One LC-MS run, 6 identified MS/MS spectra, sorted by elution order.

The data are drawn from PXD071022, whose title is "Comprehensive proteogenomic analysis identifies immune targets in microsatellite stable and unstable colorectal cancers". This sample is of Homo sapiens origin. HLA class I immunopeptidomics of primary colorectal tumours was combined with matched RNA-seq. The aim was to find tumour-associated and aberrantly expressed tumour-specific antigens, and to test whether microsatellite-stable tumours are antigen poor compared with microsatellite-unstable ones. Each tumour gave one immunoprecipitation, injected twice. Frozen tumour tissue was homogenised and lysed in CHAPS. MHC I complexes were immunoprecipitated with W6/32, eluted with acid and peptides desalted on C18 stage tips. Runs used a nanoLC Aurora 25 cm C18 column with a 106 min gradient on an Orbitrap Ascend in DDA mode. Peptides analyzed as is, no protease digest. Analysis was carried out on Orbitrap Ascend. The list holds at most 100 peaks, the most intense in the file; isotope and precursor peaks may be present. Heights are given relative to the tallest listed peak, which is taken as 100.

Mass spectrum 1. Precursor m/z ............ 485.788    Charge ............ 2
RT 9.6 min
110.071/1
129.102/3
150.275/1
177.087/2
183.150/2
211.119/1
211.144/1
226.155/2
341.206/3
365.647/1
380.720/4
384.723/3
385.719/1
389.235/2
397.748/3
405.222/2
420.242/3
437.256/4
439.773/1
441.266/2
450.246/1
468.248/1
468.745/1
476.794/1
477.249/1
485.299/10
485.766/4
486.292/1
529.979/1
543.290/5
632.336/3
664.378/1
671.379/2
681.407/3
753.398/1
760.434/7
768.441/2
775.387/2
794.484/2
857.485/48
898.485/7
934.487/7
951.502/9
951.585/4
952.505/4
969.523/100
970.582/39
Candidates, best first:
#1 LPKKQQASA (confidence 0.98)
Cleavages seen: 5 of 8
Ions assigned:
177.09  y2
183.15  a2
211.14  b2
380.72  y7^2+
389.24  b7-NH3^2+
397.75  b7^2+
420.24  y8-H2O^2+
441.27  b8^2+
632.34  y6
681.41  int(PKKQQA)
760.43  y7
794.48  b7
857.49  y8

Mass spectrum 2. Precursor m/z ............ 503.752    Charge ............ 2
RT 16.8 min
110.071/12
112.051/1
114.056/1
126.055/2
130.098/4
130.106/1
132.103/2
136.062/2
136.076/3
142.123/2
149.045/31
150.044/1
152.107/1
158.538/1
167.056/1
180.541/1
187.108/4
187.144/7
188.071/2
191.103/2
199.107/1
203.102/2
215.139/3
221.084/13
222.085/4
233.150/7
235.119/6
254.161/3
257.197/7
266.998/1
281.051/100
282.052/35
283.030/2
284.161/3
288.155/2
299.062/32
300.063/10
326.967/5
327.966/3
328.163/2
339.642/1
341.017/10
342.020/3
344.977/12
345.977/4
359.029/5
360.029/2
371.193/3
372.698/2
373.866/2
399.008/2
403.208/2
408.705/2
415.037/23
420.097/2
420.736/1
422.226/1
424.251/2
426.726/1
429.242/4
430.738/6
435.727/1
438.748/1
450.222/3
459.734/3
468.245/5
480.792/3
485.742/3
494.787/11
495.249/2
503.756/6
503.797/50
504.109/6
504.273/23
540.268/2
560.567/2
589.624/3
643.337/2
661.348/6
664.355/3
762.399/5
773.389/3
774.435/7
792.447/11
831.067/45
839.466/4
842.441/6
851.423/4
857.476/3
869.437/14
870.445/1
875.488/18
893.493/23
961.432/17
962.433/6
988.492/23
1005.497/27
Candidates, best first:
#1 HPETLTHTA (confidence 0.90)
Cleavages seen: 5 of 8
Ions assigned:
110.07  immonium H
191.10  y2
235.12  b2
328.16  y3
408.71  b7^2+
450.22  b8-H2O^2+
503.76  parent^2+
643.34  y6
851.42  y8-H2O
869.44  y8
870.45  y8 13C
Likely also present: LTKKSSETL, 2+, precursor 503.79. Ions: y1 132.10, b2 215.14, y2 233.15, y6 664.36, b7 774.44, y7 792.45, b8 875.49, y8 893.49

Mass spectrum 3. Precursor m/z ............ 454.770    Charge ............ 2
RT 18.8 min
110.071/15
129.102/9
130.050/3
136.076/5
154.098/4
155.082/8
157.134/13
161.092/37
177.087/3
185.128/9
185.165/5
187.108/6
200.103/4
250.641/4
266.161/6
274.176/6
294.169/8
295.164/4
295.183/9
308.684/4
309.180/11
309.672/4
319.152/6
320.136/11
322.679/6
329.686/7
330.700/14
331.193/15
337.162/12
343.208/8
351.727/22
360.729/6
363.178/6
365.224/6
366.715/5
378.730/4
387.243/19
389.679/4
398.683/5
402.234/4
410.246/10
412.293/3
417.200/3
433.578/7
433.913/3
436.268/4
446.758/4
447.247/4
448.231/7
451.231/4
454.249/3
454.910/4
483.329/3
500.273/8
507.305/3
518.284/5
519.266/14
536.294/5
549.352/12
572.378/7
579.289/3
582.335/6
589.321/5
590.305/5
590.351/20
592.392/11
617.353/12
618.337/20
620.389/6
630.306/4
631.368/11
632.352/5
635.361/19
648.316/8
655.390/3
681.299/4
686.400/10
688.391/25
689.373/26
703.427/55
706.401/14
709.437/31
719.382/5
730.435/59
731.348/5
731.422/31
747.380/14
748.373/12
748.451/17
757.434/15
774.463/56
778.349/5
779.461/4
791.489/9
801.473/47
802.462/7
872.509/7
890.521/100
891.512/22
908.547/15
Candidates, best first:
#1 QAHKAVLAA (confidence 0.99)
Cleavages seen: 6 of 8
Ions assigned:
110.07  immonium H
161.09  y2
200.10  b2
274.18  y3
309.18  b6-H2O^2+
309.67  b6-NH3^2+
319.15  b3-H2O
320.14  b3-NH3
337.16  b3
410.25  b8^2+
412.29  int(KAVL)
436.27  int(HKAV)
447.25  b4-H2O
448.23  b4-NH3
518.28  b5-H2O
519.27  b5-NH3
536.29  b5
572.38  y6
617.35  b6-H2O
618.34  b6-NH3
635.36  b6
709.44  y7
730.44  b7-H2O
731.42  b7-NH3
748.45  b7
801.47  b8-H2O
802.46  b8-NH3

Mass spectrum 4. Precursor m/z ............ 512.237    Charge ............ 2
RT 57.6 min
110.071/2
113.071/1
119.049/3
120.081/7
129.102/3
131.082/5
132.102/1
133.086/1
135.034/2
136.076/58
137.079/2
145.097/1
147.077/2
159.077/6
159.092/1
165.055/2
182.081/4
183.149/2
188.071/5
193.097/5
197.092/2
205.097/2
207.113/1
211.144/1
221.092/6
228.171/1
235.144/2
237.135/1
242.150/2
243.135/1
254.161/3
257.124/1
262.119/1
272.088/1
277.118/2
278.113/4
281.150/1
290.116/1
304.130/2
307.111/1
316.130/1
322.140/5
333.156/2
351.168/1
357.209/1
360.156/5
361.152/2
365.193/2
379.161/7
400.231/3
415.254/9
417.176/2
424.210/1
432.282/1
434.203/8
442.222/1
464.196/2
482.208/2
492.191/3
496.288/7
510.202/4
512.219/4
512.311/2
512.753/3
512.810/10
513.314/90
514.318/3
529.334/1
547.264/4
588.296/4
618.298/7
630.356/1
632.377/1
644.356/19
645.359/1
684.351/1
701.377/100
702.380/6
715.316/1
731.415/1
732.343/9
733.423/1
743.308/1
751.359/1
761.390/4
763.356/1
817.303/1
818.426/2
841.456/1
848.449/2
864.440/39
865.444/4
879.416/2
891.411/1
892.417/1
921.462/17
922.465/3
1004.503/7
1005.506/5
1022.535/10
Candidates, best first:
#1 GSFNAERGW (confidence 0.90)
Cleavages seen: 6 of 8
Ions assigned:
120.08  immonium F
159.09  immonium W
205.10  y1
262.12  y2
547.26  y4
618.30  y5
715.32  y6-NH3
732.34  y6
879.42  y7

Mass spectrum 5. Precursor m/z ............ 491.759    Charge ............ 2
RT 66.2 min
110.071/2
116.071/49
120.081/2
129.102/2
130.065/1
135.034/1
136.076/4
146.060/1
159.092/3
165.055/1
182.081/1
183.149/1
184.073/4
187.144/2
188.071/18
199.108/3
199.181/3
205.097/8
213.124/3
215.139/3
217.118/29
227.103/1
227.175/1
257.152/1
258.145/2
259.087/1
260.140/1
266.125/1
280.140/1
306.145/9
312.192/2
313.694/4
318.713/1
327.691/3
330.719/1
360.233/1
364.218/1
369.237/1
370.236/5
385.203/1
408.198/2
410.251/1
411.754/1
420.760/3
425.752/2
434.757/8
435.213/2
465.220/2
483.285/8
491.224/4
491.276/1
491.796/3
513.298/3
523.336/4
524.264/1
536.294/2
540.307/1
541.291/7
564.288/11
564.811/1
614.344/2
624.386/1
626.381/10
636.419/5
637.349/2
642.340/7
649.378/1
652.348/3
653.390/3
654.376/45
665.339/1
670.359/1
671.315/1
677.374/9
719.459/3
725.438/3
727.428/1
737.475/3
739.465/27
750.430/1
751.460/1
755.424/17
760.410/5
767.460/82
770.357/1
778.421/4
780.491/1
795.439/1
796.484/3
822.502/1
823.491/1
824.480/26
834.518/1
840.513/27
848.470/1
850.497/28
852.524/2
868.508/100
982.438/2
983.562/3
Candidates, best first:
#1 AAHQGVITW (confidence 0.90)
Cleavages seen: 6 of 8
Ions assigned:
110.07  immonium H
159.09  immonium W
205.10  y1
280.14  b3
306.15  y2
408.20  b4
465.22  b5
536.29  a6
564.29  b6
649.38  a7
677.37  b7
750.43  a8
760.41  b8-H2O
778.42  b8

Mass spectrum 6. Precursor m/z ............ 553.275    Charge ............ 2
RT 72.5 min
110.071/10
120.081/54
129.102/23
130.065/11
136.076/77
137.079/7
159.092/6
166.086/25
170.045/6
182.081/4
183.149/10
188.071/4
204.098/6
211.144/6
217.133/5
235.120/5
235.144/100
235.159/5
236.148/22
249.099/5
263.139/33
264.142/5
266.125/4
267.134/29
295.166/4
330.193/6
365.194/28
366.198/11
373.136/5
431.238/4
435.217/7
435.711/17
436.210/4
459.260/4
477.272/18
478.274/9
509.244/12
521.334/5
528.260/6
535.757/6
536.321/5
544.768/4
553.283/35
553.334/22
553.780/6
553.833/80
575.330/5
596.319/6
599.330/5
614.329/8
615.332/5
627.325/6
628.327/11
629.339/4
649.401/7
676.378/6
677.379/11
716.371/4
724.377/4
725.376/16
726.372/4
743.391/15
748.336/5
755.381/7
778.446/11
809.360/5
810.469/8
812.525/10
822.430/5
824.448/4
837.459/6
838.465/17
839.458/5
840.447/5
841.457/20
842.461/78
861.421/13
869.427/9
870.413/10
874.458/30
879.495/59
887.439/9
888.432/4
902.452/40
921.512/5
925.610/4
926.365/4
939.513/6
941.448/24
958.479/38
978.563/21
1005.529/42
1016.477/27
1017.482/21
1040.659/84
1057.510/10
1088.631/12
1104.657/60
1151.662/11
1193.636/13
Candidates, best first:
#1 FPIRDSWNA (confidence 0.99)
Cleavages seen: 6 of 8
Ions assigned:
120.08  immonium F
159.09  immonium W
204.10  y2
217.13  a2
544.77  parent-NH3^2+
629.34  b5
716.37  b6
748.34  y6
861.42  y7
874.46  a7
902.45  b7
941.45  y8-NH3
958.48  y8
Likely also present: VYVQHPITF, 2+, precursor 552.30. Ions: y1 166.09, b2 263.14, y2 267.13, y4 477.27, y5 614.33, b5 627.33, b6 724.38, b7 837.46, y7 841.46